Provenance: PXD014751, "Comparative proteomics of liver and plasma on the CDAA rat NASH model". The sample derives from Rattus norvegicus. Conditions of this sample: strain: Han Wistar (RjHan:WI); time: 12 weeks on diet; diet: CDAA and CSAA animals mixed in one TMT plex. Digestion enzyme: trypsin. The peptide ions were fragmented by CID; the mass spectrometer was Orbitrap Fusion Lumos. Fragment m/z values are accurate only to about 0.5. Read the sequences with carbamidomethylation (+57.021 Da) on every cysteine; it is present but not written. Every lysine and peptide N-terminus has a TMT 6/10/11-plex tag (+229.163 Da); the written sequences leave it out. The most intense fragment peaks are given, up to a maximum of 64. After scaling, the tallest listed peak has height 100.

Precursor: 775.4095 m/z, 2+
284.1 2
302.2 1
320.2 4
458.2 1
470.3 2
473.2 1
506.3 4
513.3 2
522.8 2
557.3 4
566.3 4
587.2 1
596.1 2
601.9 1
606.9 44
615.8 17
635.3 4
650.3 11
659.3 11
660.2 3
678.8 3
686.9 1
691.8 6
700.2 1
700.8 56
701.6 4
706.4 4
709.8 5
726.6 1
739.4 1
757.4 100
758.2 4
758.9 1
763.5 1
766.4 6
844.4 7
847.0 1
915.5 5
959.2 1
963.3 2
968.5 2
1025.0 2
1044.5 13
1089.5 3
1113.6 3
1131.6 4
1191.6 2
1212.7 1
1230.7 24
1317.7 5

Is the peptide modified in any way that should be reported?
No reportable modification.

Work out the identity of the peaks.
y3 (320.2), y5 (506.3), y6 (635.3), y7 (706.4), p-H2O 2+ (766.4), b6 (844.4), b7 (915.5), b8 (1044.5), b9-H2O (1113.6), b9 (1131.6), b10-H2O (1212.7), b10 (1230.7), b11 (1317.7)

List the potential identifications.
ELDSGLAESVSTL
Match confidence: very high, 99%

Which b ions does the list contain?
b6, b7, b8, b9, b10 and b11.